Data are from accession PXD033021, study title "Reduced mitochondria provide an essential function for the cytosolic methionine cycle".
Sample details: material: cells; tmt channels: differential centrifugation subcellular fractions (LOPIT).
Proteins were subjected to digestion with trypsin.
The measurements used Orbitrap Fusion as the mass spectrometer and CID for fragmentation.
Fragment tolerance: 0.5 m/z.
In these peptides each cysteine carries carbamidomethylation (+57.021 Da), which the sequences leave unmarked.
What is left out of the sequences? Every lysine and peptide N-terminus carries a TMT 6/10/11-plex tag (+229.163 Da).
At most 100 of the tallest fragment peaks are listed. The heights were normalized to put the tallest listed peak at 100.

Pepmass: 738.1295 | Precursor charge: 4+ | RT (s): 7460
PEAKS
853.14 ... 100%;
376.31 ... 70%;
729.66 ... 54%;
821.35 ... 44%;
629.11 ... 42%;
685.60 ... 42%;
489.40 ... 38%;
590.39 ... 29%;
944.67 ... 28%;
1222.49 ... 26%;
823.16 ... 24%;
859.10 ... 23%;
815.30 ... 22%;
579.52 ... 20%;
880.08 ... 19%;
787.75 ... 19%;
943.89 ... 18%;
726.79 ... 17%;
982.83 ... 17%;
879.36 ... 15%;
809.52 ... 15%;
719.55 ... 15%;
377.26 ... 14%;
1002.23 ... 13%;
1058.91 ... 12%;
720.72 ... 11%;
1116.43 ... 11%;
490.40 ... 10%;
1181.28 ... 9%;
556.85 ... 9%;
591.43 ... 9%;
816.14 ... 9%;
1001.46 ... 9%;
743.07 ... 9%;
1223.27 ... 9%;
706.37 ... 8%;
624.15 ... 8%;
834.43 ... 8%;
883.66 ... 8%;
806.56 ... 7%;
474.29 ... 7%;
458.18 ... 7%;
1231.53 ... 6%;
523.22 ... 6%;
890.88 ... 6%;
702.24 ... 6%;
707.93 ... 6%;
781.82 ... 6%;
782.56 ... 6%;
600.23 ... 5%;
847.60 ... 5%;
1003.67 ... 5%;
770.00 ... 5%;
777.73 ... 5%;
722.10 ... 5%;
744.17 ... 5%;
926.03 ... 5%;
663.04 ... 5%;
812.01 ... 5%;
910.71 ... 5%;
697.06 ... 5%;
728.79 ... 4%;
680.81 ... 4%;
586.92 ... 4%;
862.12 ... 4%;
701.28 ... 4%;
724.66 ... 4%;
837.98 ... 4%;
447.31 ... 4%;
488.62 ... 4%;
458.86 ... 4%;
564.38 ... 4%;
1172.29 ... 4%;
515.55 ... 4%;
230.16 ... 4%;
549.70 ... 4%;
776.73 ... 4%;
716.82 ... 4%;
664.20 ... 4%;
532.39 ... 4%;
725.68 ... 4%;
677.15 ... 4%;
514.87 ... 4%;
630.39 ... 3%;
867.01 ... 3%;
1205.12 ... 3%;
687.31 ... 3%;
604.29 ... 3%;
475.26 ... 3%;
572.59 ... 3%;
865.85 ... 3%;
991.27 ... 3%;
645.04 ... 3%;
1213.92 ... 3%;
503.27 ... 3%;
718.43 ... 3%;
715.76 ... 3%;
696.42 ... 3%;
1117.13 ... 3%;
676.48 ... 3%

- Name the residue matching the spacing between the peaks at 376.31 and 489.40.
  The residue matching the gap of 113.09 is leucine or isoleucine (L/I), residue mass 113.08.

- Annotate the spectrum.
  y1 376.31; y1 isotope 377.26; y2 489.40; y2 isotope 490.40; b8 2+ 579.52; y3 590.39; y3 isotope 591.43; b9 2+ 629.11; b10 2+ 685.60; y4 719.55; b11 2+ 743.07; b12 2+ 823.16; y5 834.43; y20 3+ 853.14; b13 2+ 879.36; b14 2+ 943.89; b15 2+ 1001.46; b16 2+ 1058.91; b17 2+ 1116.43

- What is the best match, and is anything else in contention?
  1) YIGSHQLEVLDCLEDNDETLK, 0.99

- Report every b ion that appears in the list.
  b8, b9, b10, b11, b12, b13, b14, b15, b16 and b17.

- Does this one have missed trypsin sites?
  None.